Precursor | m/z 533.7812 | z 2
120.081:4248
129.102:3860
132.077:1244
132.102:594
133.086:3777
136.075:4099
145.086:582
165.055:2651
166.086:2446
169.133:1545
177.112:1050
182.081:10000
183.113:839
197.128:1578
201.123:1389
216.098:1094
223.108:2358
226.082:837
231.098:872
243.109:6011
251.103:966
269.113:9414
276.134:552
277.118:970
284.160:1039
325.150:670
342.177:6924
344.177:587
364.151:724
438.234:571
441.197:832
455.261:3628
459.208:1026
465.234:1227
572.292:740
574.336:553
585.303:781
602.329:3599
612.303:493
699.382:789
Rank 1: NQVIFPVSY, probability 99%
Modifications: none
Precursor error: -1.5 ppm
Explained intensity: 68%
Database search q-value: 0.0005
Observed mass: 1065.548 Da
Residues whose order the peaks leave open: N1-Q2
Matched peaks: imm(F) 120.081 | imm(Y) 136.075 | int(PV-CO) 169.133 | y1 182.081 | int(PV) 197.128 | b2-NH3 226.082 | b2 243.109 | y2-H2O 251.103 | y2 269.113 | int(PVS) 284.160 | b3-NH3 325.150 | b3 342.177 | b4-NH3 438.234 | b4 455.261 | y4 465.234 | a5 574.336 | b5-NH3 585.303 | b5 602.329 | y5 612.303 | b6 699.382

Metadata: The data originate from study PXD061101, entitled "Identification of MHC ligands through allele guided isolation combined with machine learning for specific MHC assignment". This sample is of Homo sapiens origin. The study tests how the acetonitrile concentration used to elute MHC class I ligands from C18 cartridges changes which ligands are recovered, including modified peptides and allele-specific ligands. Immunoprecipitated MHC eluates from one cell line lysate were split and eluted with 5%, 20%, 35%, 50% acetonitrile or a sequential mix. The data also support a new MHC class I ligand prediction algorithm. Sample details: strain: LP-1; material: cell line MHC class I immunopeptides; extract: 35% acetonitrile C18 elution. No enzymatic digestion preceded the measurement of these peptides. Acquisition details: instrument Q Exactive, fragmentation HCD.